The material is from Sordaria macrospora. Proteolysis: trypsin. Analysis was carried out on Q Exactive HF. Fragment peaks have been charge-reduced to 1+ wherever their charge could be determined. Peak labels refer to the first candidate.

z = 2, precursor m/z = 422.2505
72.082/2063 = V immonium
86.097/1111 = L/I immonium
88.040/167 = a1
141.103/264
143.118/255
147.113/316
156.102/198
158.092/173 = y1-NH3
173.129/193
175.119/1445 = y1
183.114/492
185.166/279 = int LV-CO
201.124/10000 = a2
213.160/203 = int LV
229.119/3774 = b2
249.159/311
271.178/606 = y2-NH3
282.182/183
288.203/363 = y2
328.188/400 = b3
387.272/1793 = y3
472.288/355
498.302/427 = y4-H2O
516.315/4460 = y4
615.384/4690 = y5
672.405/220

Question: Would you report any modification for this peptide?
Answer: The answer is no.

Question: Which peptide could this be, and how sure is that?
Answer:
- DLVEVLR (prob. 0.99)

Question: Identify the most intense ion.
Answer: m/z 201.124 is a2: the first 2 residues (DL), charge 1+, minus CO.

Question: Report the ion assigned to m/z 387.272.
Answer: The annotation at m/z 387.272 is y3, which stands for the last 3 residues (VLR), charge 1+.